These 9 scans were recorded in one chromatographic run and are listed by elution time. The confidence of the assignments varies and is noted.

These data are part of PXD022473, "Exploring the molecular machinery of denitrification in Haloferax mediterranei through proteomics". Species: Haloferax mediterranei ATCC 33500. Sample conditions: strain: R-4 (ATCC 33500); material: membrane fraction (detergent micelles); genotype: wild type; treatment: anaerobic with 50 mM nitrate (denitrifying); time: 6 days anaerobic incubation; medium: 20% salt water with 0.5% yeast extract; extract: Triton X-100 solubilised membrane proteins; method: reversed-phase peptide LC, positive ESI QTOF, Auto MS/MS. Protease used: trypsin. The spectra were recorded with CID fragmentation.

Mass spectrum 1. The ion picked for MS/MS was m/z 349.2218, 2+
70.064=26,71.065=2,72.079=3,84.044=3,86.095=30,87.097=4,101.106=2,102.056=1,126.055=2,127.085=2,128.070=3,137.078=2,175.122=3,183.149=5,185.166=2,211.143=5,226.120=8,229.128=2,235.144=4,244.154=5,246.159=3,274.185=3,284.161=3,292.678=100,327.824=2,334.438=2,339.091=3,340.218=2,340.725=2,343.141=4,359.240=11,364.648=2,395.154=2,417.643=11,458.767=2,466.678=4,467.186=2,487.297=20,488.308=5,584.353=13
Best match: IPAGAIR (unlikely)
Interpreted peaks:
70.064=26 (immonium P),71.065=2 (none),72.079=3 (none),84.044=3 (none),86.095=30 (immonium L/I),87.097=4 (immonium L/I isotope),101.106=2 (none),102.056=1 (none),126.055=2 (none),127.085=2 (none),128.070=3 (none),137.078=2 (none),175.122=3 (y_1+),183.149=5 (a_2+),185.166=2 (none),211.143=5 (b_2+),226.120=8 (int PAG),229.128=2 (none),235.144=4 (none),244.154=5 (y_5++),246.159=3 (none),274.185=3 (none),284.161=3 (y_6-NH3++),292.678=100 (y_6++),327.824=2 (none),334.438=2 (none),339.091=3 (none),340.218=2 (p-H2O++),340.725=2 (none),343.141=4 (none),359.240=11 (y_3+),364.648=2 (none),395.154=2 (none),417.643=11 (none),458.767=2 (none),466.678=4 (none),467.186=2 (none),487.297=20 (y_5+),488.308=5 (none),584.353=13 (y_6+)

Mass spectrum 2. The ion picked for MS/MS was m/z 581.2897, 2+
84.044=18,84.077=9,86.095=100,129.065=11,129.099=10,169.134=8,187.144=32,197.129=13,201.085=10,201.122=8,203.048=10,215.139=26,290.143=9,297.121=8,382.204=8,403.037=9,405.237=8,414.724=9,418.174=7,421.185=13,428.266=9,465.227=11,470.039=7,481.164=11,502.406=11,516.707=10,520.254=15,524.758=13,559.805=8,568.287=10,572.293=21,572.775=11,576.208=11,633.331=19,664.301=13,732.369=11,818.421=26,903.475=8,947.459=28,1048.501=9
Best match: unidentified

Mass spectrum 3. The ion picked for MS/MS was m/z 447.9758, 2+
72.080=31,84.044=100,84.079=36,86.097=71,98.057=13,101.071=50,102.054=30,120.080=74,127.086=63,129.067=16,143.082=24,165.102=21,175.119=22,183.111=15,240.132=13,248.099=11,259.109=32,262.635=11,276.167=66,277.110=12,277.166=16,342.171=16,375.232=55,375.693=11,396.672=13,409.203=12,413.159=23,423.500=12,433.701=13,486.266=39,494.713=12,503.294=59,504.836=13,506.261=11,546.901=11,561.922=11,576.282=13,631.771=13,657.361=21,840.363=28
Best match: unidentified

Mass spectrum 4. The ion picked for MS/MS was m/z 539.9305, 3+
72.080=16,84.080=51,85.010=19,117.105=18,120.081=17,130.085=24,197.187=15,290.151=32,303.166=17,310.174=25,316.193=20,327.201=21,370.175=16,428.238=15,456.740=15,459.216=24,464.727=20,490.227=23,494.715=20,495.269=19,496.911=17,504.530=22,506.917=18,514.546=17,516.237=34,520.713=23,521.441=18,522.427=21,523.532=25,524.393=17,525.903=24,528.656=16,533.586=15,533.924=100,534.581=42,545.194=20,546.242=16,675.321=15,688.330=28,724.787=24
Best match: EIHFGFDQKPEDR (unlikely)
Interpreted peaks:
72.080=16 (none),84.080=51 (immonium K-NH3),85.010=19 (none),117.105=18 (none),120.081=17 (immonium F),130.085=24 (none),197.187=15 (none),290.151=32 (y_2+),303.166=17 (none),310.174=25 (none),316.193=20 (none),327.201=21 (none),370.175=16 (none),428.238=15 (none),456.740=15 (none),459.216=24 (y_11+++),464.727=20 (none),490.227=23 (none),494.715=20 (none),495.269=19 (none),496.911=17 (y_12+++),504.530=22 (none),506.917=18 (none),514.546=17 (none),516.237=34 (y_4+),520.713=23 (none),521.441=18 (none),522.427=21 (none),523.532=25 (none),524.393=17 (none),525.903=24 (none),528.656=16 (none),533.586=15 (none),533.924=100 (p-H2O+++),534.581=42 (none),545.194=20 (none),546.242=16 (none),675.321=15 (none),688.330=28 (y_11++),724.787=24 (none)

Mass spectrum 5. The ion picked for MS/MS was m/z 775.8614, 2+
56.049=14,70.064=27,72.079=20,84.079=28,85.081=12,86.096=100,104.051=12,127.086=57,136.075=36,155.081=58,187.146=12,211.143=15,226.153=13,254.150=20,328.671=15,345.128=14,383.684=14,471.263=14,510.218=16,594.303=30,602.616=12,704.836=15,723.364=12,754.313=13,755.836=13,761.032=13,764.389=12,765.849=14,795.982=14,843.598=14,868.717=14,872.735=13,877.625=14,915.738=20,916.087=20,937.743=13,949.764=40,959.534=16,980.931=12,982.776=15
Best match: NQPVEGETQTYER (possible)
Interpreted peaks:
56.049=14 (none),70.064=27 (immonium P),72.079=20 (immonium V),84.079=28 (none),85.081=12 (none),86.096=100 (none),104.051=12 (none),127.086=57 (none),136.075=36 (immonium Y),155.081=58 (none),187.146=12 (none),211.143=15 (none),226.153=13 (none),254.150=20 (none),328.671=15 (none),345.128=14 (none),383.684=14 (none),471.263=14 (none),510.218=16 (none),594.303=30 (none),602.616=12 (none),704.836=15 (none),723.364=12 (none),754.313=13 (none),755.836=13 (none),761.032=13 (none),764.389=12 (none),765.849=14 (none),795.982=14 (none),843.598=14 (none),868.717=14 (none),872.735=13 (none),877.625=14 (none),915.738=20 (none),916.087=20 (none),937.743=13 (none),949.764=40 (none),959.534=16 (none),980.931=12 (none),982.776=15 (none)

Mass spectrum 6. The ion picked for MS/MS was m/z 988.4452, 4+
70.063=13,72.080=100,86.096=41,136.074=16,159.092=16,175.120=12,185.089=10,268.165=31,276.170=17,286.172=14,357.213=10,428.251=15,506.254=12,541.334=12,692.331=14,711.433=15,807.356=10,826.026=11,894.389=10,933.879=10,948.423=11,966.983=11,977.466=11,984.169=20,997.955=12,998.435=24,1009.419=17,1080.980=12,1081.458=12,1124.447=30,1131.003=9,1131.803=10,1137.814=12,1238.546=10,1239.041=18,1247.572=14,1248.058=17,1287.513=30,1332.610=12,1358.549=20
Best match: none found

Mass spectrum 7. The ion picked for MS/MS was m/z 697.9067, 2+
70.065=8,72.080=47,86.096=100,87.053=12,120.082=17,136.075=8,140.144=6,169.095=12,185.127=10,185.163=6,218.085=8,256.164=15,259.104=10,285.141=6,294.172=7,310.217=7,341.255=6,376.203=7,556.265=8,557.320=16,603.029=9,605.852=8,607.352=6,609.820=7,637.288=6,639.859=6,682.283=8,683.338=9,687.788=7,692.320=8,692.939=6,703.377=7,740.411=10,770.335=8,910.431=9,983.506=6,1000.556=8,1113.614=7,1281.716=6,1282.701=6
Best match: no peptide assigned

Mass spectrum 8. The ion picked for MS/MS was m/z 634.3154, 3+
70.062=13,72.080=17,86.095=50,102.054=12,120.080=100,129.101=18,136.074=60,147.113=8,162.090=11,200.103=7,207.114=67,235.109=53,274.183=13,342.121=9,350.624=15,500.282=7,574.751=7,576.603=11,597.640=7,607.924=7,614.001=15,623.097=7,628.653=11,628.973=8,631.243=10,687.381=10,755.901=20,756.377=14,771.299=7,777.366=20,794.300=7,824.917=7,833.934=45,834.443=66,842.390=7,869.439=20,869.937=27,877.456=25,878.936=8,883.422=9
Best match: no confident match

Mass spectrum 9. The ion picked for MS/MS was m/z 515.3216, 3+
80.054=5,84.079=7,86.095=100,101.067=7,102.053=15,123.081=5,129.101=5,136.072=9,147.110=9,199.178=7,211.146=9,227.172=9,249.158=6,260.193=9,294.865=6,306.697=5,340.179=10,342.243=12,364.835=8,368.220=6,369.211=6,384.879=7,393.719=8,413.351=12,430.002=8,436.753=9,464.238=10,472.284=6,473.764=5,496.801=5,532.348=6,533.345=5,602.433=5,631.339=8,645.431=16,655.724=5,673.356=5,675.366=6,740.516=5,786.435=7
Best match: no reliable match